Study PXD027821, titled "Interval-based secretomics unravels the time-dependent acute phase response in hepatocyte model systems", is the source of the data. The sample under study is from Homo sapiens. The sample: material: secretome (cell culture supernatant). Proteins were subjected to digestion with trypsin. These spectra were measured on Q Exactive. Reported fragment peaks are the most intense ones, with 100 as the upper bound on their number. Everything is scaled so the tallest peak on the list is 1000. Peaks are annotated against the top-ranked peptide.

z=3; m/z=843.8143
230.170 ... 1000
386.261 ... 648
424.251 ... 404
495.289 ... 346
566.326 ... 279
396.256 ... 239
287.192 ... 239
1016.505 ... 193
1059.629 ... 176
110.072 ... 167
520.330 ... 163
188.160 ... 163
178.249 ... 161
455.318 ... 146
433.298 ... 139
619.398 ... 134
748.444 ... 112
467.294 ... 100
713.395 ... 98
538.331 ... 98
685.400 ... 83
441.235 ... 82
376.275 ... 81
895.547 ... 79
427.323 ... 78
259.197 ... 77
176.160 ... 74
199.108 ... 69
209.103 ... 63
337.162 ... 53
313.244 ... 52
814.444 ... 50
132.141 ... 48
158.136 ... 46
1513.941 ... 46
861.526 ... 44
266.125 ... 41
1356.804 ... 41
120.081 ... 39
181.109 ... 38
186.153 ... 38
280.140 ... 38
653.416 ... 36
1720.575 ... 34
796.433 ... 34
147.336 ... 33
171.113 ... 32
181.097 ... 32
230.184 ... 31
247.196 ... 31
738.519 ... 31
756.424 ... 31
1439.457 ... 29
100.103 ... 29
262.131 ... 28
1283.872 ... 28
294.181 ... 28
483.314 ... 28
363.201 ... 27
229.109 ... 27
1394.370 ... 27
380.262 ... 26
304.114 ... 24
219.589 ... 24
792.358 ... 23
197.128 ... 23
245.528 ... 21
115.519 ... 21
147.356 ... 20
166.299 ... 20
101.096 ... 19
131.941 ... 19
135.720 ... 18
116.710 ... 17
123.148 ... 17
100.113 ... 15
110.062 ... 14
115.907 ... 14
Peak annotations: 376.275: y1 +K(tmt); 433.298: y2 +G; 520.330: y3 +S; 619.398: y4 +V; 748.444: y5 +E; 861.526: y6 +I; 1059.629: y8 +PT; 1513.941: y10 +PK(tmt); 287.192: b1 +(tmt)-G; 424.251: b2 +H; 495.289: b3 +A; 566.326: b4 +A; 713.395: b5 +F; 814.444: b6 +T; 1016.505: b8 +SD; 796.433: b6-H2O; 259.197: a1; 396.256: a2; 467.294: a3; 538.331: a4; 685.400: a5; 171.113: internal PT-CO; 181.097: internal PT-H2O; 181.109: internal HA-CO; 199.108: internal PT; 209.103: internal HA; 280.140: internal HAA; 304.114: internal TSD; 427.323: internal PK(tmt)-CO; 441.235: internal PTIE; 455.318: internal PK(tmt); 653.416: internal PK(tmt)PT; 895.547: internal PK(tmt)PTIE; 110.072: imm H; 120.081: imm F; 230.170: intact tag
Peptide: (tmt)-GHAAFTSDPK(tmt)PTIEVSGK(tmt)
Conf.: 99%
Other contenders: none close
Mods: a TMT 6/10/11-plex tag on the N-terminus, a TMT 6/10/11-plex tag on K10 and a TMT 6/10/11-plex tag on K18; Chemical formula: C105[13C]12H188N25[15N]3O33; Monoisotopic mass: 2528.4207 Da; Error: +0.1 ppm; Protein match: Glutathione reductase, mitochondrial (GSR, P00390); Taxon: Homo sapiens; Neutral mass: 2528.421 Da; Order not shown by the fragments: S7-D8, P9-K10, P11-T12